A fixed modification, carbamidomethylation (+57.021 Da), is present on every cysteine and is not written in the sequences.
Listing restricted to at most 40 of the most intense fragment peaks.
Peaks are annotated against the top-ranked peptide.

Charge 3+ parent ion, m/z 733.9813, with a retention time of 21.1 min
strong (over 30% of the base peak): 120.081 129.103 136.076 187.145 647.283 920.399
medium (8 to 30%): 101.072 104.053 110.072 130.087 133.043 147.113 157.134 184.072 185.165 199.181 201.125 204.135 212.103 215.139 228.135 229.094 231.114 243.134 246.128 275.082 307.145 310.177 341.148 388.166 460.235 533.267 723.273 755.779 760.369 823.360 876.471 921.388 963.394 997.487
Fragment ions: {"104.053": "imm. M", "129.103": "y1-H2O", "130.087": "y1-NH3", "133.043": "a1", "136.076": "imm. Y", "147.113": "y1", "212.103": "internal PN", "228.135": "internal NL", "229.094": "internal NN", "275.082": "b2", "307.145": "y2", "341.148": "internal PNE", "388.166": "b3", "647.283": "y5", "723.273": "b6", "760.369": "y6", "920.399": "y7"}
Plausible peptides:
1. CNLGYDMVNNVCIPNECK - highly likely, 90%
Modifications: only the fixed ones; Theoretical neutral mass: 2198.9217 Da; Mass error: +0.2 ppm; Share of listed intensity explained: 56%; Bonds covered: 8 of 17; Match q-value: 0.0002; Species: Plasmodium falciparum; Residues whose order the peaks leave open: C1-N2, G4-D6, M7-V11, P14-E16

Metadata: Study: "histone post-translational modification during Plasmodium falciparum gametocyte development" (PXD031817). The sample comes from Plasmodium falciparum 3D7. Sample conditions: strain: 3D7; material: gametocytes; extract: acid-extracted histones, in-gel digest. The digest was prepared with trypsin. Instrument: Q Exactive Plus.